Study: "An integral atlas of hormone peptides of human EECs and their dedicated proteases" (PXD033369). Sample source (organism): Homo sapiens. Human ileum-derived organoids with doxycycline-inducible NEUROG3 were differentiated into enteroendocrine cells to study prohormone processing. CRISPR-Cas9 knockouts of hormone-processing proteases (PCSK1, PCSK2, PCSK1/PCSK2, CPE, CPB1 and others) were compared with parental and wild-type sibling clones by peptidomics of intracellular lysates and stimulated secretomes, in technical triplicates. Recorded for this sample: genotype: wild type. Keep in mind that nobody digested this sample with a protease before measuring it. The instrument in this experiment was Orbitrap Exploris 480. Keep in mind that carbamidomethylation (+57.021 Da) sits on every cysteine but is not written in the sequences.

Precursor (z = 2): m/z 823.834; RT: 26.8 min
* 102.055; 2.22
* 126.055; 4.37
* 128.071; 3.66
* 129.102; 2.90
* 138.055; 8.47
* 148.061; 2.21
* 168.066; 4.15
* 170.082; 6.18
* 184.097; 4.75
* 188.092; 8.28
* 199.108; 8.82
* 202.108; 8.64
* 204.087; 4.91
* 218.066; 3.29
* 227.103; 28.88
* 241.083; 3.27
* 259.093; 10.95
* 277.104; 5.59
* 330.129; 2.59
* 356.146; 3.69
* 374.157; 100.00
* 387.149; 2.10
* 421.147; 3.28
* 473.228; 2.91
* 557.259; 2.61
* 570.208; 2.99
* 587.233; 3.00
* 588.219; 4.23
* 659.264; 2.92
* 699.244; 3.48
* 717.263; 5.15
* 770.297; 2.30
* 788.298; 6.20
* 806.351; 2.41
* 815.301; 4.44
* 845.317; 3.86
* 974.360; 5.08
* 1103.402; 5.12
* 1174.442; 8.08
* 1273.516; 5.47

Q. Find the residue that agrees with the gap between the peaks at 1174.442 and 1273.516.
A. The peaks are 99.074 apart, matching valine (V) with residue mass 99.068.

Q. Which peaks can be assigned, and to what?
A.
374.157 → y3+
227.103 → internal PE
259.093 → b2+
199.108 → internal PE-CO
1174.442 → b11+
788.298 → b7+
277.104 → y2+
1273.516 → b12+
717.263 → b6+
1103.402 → b10+
974.360 → b9+
588.219 → b5+
845.317 → b8+
356.146 → y3-H2O+
699.244 → b6-H2O+
241.083 → b2-H2O+
570.208 → b5-H2O+
473.228 → y4+
330.129 → internal EEA
102.055 → a1+
148.061 → y1+
387.149 → internal EAGE

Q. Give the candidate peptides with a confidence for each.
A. EEEEAEAGEEAVPEE (99%)